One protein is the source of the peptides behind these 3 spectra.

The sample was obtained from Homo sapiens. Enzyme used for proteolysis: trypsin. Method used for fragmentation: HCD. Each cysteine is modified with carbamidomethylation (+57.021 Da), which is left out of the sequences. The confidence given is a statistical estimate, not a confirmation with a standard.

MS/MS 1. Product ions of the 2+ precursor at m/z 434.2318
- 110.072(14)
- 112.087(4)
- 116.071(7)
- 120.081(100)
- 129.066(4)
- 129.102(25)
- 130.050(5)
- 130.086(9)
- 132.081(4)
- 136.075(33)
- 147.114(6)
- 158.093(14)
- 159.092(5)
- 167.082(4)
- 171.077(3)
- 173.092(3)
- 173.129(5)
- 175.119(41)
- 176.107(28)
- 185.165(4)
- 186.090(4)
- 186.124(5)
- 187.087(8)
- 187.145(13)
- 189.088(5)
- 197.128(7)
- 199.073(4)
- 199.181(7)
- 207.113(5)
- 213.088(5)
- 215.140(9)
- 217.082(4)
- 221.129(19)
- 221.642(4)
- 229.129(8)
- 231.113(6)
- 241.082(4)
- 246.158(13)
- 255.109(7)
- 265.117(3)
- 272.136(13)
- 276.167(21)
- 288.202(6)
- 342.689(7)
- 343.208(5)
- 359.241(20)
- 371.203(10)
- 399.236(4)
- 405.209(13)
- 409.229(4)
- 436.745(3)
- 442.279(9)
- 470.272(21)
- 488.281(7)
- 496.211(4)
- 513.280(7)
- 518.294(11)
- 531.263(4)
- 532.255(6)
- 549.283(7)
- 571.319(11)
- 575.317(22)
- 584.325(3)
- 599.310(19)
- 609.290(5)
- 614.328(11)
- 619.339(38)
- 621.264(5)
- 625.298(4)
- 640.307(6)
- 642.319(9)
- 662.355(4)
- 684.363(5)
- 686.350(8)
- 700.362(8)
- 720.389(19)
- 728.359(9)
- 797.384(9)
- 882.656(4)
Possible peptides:
1. FTTLETR (very high)
Assigned peaks:
immonium R-17	112.087
immonium F	120.081
y1-17	158.093
y1	175.119
a2	221.129
b2-18	231.113
y2	276.167
y3	405.209
y4	518.294
y5	619.339
y6	720.389

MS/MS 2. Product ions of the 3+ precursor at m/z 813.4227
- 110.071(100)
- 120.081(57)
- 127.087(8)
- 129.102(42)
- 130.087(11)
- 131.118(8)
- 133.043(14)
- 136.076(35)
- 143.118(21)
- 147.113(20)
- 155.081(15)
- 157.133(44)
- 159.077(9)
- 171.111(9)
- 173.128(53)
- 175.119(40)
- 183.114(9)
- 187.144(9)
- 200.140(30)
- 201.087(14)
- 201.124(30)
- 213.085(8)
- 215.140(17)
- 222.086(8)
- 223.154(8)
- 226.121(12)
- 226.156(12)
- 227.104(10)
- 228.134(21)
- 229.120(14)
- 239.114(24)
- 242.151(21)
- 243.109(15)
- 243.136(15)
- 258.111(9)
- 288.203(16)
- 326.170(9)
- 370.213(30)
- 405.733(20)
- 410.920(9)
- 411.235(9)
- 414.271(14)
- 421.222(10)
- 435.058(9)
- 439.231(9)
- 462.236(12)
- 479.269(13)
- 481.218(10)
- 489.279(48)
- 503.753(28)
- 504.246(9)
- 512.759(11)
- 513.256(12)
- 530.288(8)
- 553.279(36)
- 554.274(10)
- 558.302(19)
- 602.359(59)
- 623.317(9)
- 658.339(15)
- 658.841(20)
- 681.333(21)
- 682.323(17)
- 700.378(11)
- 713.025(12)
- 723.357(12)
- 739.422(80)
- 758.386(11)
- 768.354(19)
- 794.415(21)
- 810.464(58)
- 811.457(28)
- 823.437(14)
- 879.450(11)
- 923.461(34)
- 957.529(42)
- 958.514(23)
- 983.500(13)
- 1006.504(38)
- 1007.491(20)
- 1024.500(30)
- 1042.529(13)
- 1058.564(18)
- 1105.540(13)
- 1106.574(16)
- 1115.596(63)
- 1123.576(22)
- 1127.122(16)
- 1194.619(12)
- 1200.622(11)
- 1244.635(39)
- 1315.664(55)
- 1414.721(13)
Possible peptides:
1. SLTHNQLETVAEGTFAHLSNLR (very high)
Assigned peaks:
immonium H	110.071
immonium F	120.081
VA-28 internal	143.118
GT internal	159.077
VA internal	171.111
a2	173.128
y1	175.119
b2-18	183.114
LT-28 internal	187.144
NL-28 internal	200.140
AE internal	201.087
b2	201.124
LT internal	215.140
NL internal	228.134
TH internal	239.114
QL internal	242.151
NQ internal	243.109
LE internal	243.136
AEG internal	258.111
y2	288.203
y6^2+	370.213
y7^2+	405.733
a4	411.235
b4-18	421.222
b4	439.231
b8^2+	462.236
y8^2+	479.269
THNQ internal	481.218
y4	489.279
b9-18^2+	503.753
b9-17^2+	504.246
b9^2+	512.759
b5	553.279
y10^2+	558.302
y5	602.359
y12^2+	658.339
y12^2+ isotope	658.841
b6	681.333
b13-17^2+	682.323
y6	739.422
y14^2+	758.386
b7	794.415
y7	810.464
y16^2+	879.450
b8	923.461
y8	957.529
b9-18	1006.504
b9-17	1007.491
b9	1024.500
y9	1058.564
y10	1115.596
b10	1123.576
b11	1194.619
y11	1244.635
y12	1315.664
y13	1414.721

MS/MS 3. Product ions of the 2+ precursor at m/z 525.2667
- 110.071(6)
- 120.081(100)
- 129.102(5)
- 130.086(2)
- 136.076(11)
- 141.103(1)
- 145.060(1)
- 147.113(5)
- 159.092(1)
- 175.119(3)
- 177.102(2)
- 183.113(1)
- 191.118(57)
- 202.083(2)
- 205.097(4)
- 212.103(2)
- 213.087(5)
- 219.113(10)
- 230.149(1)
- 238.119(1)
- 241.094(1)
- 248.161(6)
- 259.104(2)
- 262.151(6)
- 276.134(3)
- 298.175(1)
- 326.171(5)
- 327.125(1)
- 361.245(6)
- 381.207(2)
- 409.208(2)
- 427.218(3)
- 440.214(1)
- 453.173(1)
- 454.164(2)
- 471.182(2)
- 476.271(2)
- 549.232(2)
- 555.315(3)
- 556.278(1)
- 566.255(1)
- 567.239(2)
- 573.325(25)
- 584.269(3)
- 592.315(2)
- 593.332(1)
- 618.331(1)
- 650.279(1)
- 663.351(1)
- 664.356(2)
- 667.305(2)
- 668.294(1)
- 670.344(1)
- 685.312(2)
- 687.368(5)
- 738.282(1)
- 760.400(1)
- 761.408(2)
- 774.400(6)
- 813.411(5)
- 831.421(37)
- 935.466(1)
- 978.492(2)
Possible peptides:
1. AFGSNPN(deam)LTK (very high)
Assigned peaks:
immonium F	120.081
y1-18	129.102
y1-17	130.086
GS internal	145.060
y1	147.113
FG-28 internal	177.102
a2	191.118
SN internal	202.083
FG internal	205.097
NP internal	212.103
PN(deam) internal	213.087
b2	219.113
y2-18	230.149
GSN-18 internal	241.094
y2	248.161
GSN internal	259.104
b3	276.134
PN(deam)L internal	326.171
y3	361.245
PN(deam)LT internal	427.218
NPN(deam)L internal	440.214
y4	476.271
y5-18	555.315
y5	573.325
y6-17	670.344
y6	687.368
y7	774.400
y8-18	813.411
y8	831.421
y9	978.492

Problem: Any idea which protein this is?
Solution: Carboxypeptidase N subunit 2 (CPN2, P22792).

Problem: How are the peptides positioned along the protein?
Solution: FTTLETR (61-67), AFGSNPNLTK (68-77), SLTHNQLETVAEGTFAHLSNLR (295-316).

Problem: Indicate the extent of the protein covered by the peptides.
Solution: That is 39 of 545 residues, so 7%.